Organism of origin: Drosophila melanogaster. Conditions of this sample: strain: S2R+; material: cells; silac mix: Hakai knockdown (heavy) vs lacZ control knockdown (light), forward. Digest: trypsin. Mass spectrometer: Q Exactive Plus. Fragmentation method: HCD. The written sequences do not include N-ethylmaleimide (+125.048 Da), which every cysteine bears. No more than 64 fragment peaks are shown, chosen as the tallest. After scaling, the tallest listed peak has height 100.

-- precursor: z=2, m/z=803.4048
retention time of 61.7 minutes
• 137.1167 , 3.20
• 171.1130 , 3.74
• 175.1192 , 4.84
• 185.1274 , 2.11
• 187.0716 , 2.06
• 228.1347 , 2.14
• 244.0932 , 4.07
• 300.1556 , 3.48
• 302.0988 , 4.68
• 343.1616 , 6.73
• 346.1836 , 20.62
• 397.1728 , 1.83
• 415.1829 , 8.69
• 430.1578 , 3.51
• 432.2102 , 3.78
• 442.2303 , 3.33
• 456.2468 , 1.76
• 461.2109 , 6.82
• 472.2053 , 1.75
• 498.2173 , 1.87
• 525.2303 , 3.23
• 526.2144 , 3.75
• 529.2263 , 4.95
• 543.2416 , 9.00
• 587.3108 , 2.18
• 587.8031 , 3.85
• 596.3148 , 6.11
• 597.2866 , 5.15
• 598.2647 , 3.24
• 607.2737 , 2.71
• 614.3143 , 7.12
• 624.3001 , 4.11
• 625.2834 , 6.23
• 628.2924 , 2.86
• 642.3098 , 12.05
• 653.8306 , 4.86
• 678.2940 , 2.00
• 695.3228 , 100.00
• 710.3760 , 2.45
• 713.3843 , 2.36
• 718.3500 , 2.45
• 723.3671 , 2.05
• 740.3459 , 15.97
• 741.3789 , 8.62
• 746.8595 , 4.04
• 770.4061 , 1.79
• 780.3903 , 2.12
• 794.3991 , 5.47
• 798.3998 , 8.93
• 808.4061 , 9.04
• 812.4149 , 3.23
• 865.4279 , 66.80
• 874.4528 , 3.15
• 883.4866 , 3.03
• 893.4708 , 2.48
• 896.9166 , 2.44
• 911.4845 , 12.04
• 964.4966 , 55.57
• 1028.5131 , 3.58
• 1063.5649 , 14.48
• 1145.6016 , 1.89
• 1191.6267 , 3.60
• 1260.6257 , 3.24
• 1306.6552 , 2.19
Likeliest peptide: LGEDQVVGLPHDGNR (confident)
PTMs: none | Calculated mass: 1604.7907 Da | Error: +2.7 ppm | Share of listed intensity explained: 89% | Cleavages seen: 13 of 14 | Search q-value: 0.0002 | From protein: Complex I assembly factor Egm, mitochondrial (Egm, Q5U117) | Taxon: Drosophila melanogaster | Measured neutral mass: 1604.795 Da
Peak labels:
• 137.1167 , 3.20 unassigned
• 171.1130 , 3.74 b2
• 175.1192 , 4.84 y1
• 185.1274 , 2.11 unassigned
• 187.0716 , 2.06 internal-GE
• 228.1347 , 2.14 internal-QV
• 244.0932 , 4.07 internal-DQ
• 300.1556 , 3.48 b3
• 302.0988 , 4.68 internal-GED
• 343.1616 , 6.73 internal-DQV
• 346.1836 , 20.62 y3
• 397.1728 , 1.83 b4-H2O
• 415.1829 , 8.69 b4
• 430.1578 , 3.51 internal-GEDQ
• 432.2102 , 3.78 unassigned
• 442.2303 , 3.33 internal-DQVV
• 456.2468 , 1.76 unassigned
• 461.2109 , 6.82 y4
• 472.2053 , 1.75 internal-EDQV
• 498.2173 , 1.87 unassigned
• 525.2303 , 3.23 b5-H2O
• 526.2144 , 3.75 b5-NH3
• 529.2263 , 4.95 unassigned
• 543.2416 , 9.00 b5
• 587.3108 , 2.18 y11-H2O++
• 587.8031 , 3.85 y11-NH3++
• 596.3148 , 6.11 y11++
• 597.2866 , 5.15 unassigned
• 598.2647 , 3.24 y5
• 607.2737 , 2.71 unassigned
• 614.3143 , 7.12 a6
• 624.3001 , 4.11 b6-H2O
• 625.2834 , 6.23 b6-NH3
• 628.2924 , 2.86 unassigned
• 642.3098 , 12.05 b6
• 653.8306 , 4.86 y12++
• 678.2940 , 2.00 y6-NH3
• 695.3228 , 100.00 y6
• 710.3760 , 2.45 unassigned
• 713.3843 , 2.36 a7
• 718.3500 , 2.45 y13++
• 723.3671 , 2.05 b7-H2O
• 740.3459 , 15.97 unassigned
• 741.3789 , 8.62 b7
• 746.8595 , 4.04 y14++
• 770.4061 , 1.79 a8
• 780.3903 , 2.12 b8-H2O
• 794.3991 , 5.47 precursor-H2O++
• 798.3998 , 8.93 b8
• 808.4061 , 9.04 y7
• 812.4149 , 3.23 unassigned
• 865.4279 , 66.80 y8
• 874.4528 , 3.15 unassigned
• 883.4866 , 3.03 a9
• 893.4708 , 2.48 b9-H2O
• 896.9166 , 2.44 unassigned
• 911.4845 , 12.04 b9
• 964.4966 , 55.57 y9
• 1028.5131 , 3.58 unassigned
• 1063.5649 , 14.48 y10
• 1145.6016 , 1.89 b11
• 1191.6267 , 3.60 y11
• 1260.6257 , 3.24 b12
• 1306.6552 , 2.19 y12